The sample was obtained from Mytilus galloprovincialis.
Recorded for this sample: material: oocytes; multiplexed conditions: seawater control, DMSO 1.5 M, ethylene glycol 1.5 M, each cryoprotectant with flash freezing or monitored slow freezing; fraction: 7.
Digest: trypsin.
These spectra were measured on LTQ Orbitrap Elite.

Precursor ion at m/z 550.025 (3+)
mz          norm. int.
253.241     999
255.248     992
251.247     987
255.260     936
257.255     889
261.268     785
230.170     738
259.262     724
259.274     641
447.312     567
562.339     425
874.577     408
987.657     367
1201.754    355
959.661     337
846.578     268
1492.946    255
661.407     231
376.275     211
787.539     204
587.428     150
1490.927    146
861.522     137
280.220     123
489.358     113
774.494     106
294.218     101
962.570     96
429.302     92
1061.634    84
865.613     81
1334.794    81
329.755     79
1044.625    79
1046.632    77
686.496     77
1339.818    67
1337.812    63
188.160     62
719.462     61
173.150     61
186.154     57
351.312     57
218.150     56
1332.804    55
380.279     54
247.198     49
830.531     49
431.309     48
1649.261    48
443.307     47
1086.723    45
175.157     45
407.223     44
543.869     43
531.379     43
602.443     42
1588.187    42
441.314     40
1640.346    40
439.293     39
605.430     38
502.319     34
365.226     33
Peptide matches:
1. [+229.1629]-K[+229.1629]VTSLVDAK[+229.1629], 0.99
Mods: a TMT 6/10/11-plex tag on the N-terminus, a TMT 6/10/11-plex tag on K1 and a TMT 6/10/11-plex tag on K9
Chemical formula: C66[13C]12H137N14[15N]3O20
Calculated mass: 1647.0539 Da
Explained intensity: 35%
Bond coverage: 8 of 8
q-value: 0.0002
Protein match: Dolichyl-diphosphooligosaccharide--protein glycosyltransferase subunit 2 (MGAL_10B046486, A0A8B6DX16)
Residues: 73-81
Order taken from the database: none
Peak identities: tag ion = 230.17, y2 = 447.31, y3 = 562.34, b4 = 874.58, b5 = 987.66, b7 = 1201.75, a5 = 959.66, a4 = 846.58, y4 = 661.41, y1 = 376.28, b3 = 787.54, b1 = 587.43, y6 = 861.52, y5 = 774.49, b1²⁺ = 294.22, y7 = 962.57, y2-H2O = 429.30, y8 = 1061.63, b2 = 686.50, b6 = 1086.72, b6²⁺ = 543.87